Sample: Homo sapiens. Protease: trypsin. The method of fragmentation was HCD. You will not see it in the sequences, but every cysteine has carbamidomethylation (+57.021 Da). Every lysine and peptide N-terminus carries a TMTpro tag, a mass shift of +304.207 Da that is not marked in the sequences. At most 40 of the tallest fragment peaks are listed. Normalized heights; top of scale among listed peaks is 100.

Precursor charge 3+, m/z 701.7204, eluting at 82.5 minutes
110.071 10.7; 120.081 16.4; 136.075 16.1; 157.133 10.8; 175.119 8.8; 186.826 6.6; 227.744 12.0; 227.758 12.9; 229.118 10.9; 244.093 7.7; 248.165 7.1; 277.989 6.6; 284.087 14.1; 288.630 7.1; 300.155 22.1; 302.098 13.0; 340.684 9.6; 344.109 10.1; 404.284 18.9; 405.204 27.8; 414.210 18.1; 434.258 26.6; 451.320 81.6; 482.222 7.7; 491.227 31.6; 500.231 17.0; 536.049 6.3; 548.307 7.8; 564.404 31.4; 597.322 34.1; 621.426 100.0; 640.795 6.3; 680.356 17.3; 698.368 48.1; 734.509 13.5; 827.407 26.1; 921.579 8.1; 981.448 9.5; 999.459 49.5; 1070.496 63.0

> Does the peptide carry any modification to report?
No, none.

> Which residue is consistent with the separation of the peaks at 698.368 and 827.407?
The two peaks differ by 129.039; this matches glutamate (E), residue mass 129.043.

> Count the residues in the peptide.
Its length is 14 residues.

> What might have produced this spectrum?
EYTEGDALDALGLK
Posterior probability: 99%

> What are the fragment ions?
imm. Y = 136.075; int. LD = 229.118; int. GDA = 244.093; int. EGD-H2O = 284.087; int. DAL = 300.155; int. EGD = 302.098; b1 = 434.258; y1 = 451.320; y2 = 564.404; b2 = 597.322; y3 = 621.426; b3-H2O = 680.356; b3 = 698.368; y4 = 734.509; b4 = 827.407; b6-H2O = 981.448; b6 = 999.459; b7 = 1070.496

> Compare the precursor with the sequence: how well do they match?
Using the theoretical m/z of 701.7204, one obtains an error of +0.1 ppm.

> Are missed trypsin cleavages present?
The peptide contains none.

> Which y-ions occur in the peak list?
y1, y2, y3 and y4.

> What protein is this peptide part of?
DNA-directed RNA polymerases I, II, and III subunit RPABC5 (POLR2L, P62875), residues 28 to 41.